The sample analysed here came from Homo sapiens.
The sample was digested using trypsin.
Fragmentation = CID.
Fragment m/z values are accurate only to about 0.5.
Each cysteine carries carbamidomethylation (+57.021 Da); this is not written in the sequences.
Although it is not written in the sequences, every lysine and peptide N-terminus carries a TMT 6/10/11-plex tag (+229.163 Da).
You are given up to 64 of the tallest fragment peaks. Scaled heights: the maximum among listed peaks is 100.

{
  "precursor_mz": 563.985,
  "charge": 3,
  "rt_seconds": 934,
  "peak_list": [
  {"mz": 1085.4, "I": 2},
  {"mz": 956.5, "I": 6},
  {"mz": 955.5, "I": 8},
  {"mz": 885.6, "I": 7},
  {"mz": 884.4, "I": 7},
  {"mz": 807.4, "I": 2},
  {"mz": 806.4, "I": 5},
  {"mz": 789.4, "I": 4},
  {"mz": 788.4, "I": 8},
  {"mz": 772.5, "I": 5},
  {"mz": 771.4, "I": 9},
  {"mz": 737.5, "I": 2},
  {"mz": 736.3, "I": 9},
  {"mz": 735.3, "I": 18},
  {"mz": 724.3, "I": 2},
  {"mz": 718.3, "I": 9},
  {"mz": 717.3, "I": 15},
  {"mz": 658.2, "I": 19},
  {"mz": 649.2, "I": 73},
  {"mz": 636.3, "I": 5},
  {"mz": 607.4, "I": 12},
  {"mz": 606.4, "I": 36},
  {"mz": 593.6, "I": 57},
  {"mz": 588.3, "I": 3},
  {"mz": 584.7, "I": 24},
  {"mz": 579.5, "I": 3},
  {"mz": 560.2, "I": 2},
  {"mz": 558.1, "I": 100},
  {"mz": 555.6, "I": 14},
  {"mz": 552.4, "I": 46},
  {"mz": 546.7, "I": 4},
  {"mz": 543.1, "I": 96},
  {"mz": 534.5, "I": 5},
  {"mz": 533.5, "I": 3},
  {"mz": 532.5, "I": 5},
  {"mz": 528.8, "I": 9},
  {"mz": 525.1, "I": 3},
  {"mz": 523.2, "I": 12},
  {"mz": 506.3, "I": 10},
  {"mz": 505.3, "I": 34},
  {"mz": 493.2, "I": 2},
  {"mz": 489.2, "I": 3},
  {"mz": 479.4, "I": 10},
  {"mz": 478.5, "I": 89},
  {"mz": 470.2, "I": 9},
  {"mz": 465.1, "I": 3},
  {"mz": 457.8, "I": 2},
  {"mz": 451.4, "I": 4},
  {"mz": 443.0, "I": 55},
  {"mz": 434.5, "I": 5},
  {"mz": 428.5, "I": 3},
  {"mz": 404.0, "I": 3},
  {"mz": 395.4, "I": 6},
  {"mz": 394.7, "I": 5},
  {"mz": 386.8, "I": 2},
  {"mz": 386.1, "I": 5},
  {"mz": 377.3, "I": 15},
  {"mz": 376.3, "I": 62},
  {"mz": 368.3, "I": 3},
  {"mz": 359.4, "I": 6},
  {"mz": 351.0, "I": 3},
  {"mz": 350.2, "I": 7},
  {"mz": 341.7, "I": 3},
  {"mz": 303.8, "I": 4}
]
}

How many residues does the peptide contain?
12 residues in total.

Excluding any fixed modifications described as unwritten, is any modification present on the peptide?
No, none.

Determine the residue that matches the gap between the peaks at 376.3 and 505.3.
Measured gap 129.0 versus residue mass 129.0: a match to glutamate (E).

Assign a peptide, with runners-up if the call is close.
TASAPNLAETEK
Conf.: secure

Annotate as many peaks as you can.
p-18^3+ 558.1
b9^2+ 543.1
b8^2+ 478.5
y1 376.3
b10^2+ 593.6
b7^2+ 443.0
y3 606.4
y2 505.3
b11^2+ 658.2
y4 735.3
y4-18 717.3
y1 13C 377.3
y3 13C 607.4
y2 13C 506.3
b6 771.4
y4 13C 736.3
y4-18 13C 718.3
b8 955.5
y5 806.4
b6 13C 772.5
b3 489.2
y3-18 588.3
y4^2+ 368.3
y5 13C 807.4